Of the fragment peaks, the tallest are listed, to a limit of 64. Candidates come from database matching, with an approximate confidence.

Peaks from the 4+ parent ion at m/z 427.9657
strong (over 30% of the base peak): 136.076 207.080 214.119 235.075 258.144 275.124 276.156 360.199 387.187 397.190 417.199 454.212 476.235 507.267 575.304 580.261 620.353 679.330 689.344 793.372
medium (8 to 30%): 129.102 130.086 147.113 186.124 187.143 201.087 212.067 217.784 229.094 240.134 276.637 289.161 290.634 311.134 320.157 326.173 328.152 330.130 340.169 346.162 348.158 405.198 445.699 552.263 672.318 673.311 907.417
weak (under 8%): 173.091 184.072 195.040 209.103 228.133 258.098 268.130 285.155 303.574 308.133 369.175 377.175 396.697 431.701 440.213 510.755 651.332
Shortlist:
  HHAAYVNNLNVAEEK (confidence 99%)
Molecular formula: C74H113N23O24 | Calculated mass: 1707.8329 Da | Intensity explained: 69% | Source protein: Superoxide dismutase [Mn], mitochondrial (SOD2, P41976) | Protein positions: 54-68
Annotation: 129.102 (y1-H2O) | 130.086 (y1-NH3) | 136.076 (imm. Y) | 147.113 (y1) | 173.091 (int AE-CO) | 186.124 (int VN-CO) | 201.087 (int AE) | 209.103 (b4^2+) | 214.119 (int VN) | 228.133 (int NL) | 229.094 (int NN) | 258.144 (y2-H2O) | 275.124 (b2) | 276.156 (y2) | 285.155 (int NVA) | 290.634 (b5^2+) | 328.152 (b3-H2O) | 330.130 (int AEE) | 340.169 (b6^2+) | 346.162 (b3) | 387.187 (y3-H2O) | 397.190 (b7^2+) | 405.198 (y3) | 417.199 (b4) | 445.699 (b8-NH3^2+) | 454.212 (b8^2+) | 476.235 (y4) | 510.755 (b9^2+) | 552.263 (a5) | 575.304 (y5) | 580.261 (b5) | 651.332 (a6) | 672.318 (y6-NH3) | 679.330 (b6) | 689.344 (y6) | 793.372 (b7) | 907.417 (b8)

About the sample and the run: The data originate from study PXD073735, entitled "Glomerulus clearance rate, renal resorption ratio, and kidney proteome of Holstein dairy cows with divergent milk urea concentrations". Sample origin: Bos taurus. Conditions of this sample: strain: German Holstein; material: kidney cortex and medulla; medium: total mixed ration, 15% crude protein. Protease for the digest: trypsin. The data come from Q Exactive HF.